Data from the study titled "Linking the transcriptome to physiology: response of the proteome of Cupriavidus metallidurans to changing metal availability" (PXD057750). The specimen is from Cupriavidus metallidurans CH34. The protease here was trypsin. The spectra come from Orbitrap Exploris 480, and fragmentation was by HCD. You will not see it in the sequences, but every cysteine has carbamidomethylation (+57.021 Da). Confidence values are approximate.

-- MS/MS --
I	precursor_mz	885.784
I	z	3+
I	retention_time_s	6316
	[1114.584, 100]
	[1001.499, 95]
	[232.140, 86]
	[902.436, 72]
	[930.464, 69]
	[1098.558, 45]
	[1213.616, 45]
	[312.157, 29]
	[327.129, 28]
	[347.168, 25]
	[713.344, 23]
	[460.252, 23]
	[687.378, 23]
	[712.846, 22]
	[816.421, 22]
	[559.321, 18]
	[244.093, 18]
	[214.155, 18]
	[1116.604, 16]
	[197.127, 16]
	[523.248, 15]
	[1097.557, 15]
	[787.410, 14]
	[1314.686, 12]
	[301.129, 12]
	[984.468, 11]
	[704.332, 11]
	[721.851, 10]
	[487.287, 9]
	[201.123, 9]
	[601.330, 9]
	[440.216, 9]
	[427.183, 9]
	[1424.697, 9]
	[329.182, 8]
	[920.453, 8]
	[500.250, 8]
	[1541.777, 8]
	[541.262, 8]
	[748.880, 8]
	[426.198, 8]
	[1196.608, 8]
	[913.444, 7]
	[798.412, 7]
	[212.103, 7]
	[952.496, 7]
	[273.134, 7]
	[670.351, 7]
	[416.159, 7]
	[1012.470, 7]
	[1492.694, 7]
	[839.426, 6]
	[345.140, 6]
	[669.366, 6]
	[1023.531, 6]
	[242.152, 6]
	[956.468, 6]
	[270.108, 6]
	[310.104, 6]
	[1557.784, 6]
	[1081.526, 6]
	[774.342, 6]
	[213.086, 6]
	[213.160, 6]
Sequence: KTGTVNWDPVDQTVLANEQVIDGR 99%
Calculated mass: 2654.3300 Da
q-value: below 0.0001
Taxon: Cupriavidus metallidurans
Peaks accounted for: [(1114.584, "y10"), (1001.499, "y9"), (232.140, "y2"), (902.436, "b8"), (930.464, "y8"), (1098.558, "b10"), (312.157, "int DPV"), (327.129, "int DQT-H2O"), (347.168, "y3"), (713.344, "b13-H2O²⁺ M+1"), (460.252, "y4"), (687.378, "y6"), (712.846, "b13-H2O²⁺"), (816.421, "y7"), (559.321, "y5"), (244.093, "int DQ"), (197.127, "int PV"), (1097.557, "y10-NH3"), (787.410, "b7"), (301.129, "int NW"), (984.468, "y9-NH3"), (721.851, "b13²⁺"), (487.287, "b5"), (201.123, "int TV"), (601.330, "b6"), (440.216, "int PVDQ"), (427.183, "int DPVD"), (329.182, "int QTV"), (500.250, "b9²⁺"), (541.262, "int PVDQT"), (913.444, "y8-NH3"), (798.412, "y7-H2O"), (273.134, "int NW-CO"), (670.351, "y6-NH3"), (416.159, "int NWD"), (345.140, "int DQT"), (669.366, "y6-H2O"), (1557.784, "y14"), (1081.526, "b10-NH3"), (213.086, "int DP"), (213.160, "int VL")]